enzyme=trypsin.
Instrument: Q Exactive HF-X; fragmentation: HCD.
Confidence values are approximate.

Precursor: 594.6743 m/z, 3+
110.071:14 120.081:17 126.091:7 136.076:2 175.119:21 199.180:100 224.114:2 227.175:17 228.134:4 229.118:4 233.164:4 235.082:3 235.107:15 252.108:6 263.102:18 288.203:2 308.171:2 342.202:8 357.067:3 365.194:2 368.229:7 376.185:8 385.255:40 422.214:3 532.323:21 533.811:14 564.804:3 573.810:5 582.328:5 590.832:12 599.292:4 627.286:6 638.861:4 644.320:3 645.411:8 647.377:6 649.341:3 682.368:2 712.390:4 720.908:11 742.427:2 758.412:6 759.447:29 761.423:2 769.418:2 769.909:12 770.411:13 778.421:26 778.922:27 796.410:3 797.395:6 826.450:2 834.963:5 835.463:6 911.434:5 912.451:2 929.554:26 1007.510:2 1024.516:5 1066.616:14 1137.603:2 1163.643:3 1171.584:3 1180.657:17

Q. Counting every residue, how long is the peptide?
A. Residues: 14.

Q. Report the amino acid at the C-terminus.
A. It is arginine (R).

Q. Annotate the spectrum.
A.
- 175.119: y1
- 288.203: y2
- 385.255: y3
- 532.323: y4
- 645.411: y5
- 759.447: y6
- 929.554: y7
- 1066.616: y8
- 533.811: y8(2+)
- 1180.657: y9
- 590.832: y9(2+)
- 647.377: y10(2+)
- 720.908: y11(2+)
- 778.421: y12(2+)
- 834.963: y13(2+)
- 227.175: b2
- 342.202: b3
- 1137.603: b9
- 368.229: y3-NH3
- 742.427: y6-NH3
- 638.861: y10-NH3(2+)
- 712.390: y11-NH3(2+)
- 769.418: y12-H2O(2+)
- 769.909: y12-NH3(2+)
- 826.450: y13-NH3(2+)
- 199.180: a2
- 224.114: int NH-CO
- 228.134: int IN
- 229.118: int ID
- 235.107: int DF-CO
- 252.108: int NH
- 263.102: int DF
- 308.171: int HK[Acetyl]
- 365.194: int INH
- 376.185: int IDF
- 422.214: int NHK[Acetyl]
- 110.071: imm. H
- 120.081: imm. F
- 126.091: imm. K(ac)-NH3
- 770.411: y12-NH3(2+)+i
- 778.922: y12(2+)+i
- 835.463: y13(2+)+i

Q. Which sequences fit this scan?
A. LIDFINHK[Acetyl]NLFPLR
Confidence: 99%
Also possible: none

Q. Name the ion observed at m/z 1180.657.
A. The ion y9 gives the peak at m/z 1180.657; it corresponds to the last 9 residues (NHKNLFPLR), charge 1+.

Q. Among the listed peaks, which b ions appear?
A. b2, b3 and b9.

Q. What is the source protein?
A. L-lysine N6-monooxygenase MbtG (SCO0498, Q9RK08), residues 98 to 111.

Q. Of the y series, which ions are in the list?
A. y1, y2, y3, y4, y5, y6, y7, y8, y9, y10, y11, y12 and y13.